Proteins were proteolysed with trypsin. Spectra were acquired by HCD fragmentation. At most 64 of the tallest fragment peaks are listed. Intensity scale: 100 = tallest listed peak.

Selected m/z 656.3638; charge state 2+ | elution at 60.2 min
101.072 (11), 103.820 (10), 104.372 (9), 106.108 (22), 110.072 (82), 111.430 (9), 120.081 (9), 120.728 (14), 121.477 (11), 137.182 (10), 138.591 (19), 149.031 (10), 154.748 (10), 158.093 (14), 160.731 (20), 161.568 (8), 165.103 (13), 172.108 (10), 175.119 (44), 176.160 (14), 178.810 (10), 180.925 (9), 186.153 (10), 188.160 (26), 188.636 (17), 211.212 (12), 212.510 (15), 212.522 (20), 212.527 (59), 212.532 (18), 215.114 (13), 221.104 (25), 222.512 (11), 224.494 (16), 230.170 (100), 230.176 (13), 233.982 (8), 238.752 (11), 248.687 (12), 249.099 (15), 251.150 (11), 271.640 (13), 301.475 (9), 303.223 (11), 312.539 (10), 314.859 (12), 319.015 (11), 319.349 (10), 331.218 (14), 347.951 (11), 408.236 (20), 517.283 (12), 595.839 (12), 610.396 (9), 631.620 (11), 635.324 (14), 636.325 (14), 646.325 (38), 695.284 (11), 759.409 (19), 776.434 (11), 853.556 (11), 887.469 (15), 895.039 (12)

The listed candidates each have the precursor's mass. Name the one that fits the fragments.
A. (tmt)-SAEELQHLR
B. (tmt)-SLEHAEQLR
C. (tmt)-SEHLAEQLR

Choice A ((tmt)-SAEELQHLR). Matched b and y ions per candidate: 5 for A, 1 for B and 1 for C.

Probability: 98%
Peak annotations:
mz,ion
101.072,immonium Q
110.072,immonium H
158.093,y1-NH3
175.119,y1
230.170,tag ion
408.236,y3-NH3
517.283,b3
646.325,b4
759.409,b5
887.469,b6